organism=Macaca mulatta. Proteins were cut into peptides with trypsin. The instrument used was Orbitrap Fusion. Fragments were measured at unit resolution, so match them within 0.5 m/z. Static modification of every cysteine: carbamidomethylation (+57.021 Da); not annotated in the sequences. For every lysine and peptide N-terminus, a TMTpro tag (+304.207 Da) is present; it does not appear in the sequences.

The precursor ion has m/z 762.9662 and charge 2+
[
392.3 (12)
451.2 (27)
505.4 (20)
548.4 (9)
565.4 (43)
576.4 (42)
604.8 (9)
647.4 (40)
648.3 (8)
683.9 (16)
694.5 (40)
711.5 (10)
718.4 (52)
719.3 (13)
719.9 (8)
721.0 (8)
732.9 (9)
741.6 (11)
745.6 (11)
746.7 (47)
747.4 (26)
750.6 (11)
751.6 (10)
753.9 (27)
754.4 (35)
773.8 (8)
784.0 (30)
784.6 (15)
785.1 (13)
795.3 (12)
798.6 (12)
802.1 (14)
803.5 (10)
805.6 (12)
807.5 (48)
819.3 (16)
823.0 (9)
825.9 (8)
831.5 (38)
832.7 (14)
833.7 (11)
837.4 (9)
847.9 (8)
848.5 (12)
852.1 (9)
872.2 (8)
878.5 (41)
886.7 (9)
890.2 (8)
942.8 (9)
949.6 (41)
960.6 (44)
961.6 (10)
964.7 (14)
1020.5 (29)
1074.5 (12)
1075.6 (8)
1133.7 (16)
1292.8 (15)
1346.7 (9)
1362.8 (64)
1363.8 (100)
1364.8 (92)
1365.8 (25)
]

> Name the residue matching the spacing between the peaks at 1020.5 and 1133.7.
The separation is 113.2, consistent with leucine or isoleucine (L/I) at residue mass 113.1.

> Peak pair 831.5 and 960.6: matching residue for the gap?
The step is 129.1; glutamate (E) has residue mass 129.0 and matches it.

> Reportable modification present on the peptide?
No.

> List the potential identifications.
  SLAAALENK [almost certain, 99%]

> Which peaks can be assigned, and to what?
392.3 b(1); 451.2 y(1); 505.4 b(2); 548.4 a(3); 565.4 y(2); 576.4 b(3); 647.4 b(4); 648.3 b(4)+i; 694.5 y(3); 718.4 b(5); 719.3 b(5)+i; 753.9 precursor-H2O²⁺; 803.5 a(6); 807.5 y(4); 831.5 b(6); 832.7 b(6)+i; 878.5 y(5); 949.6 y(6); 960.6 b(7); 961.6 b(7)+i; 1020.5 y(7); 1074.5 b(8); 1075.6 b(8)+i; 1133.7 y(8)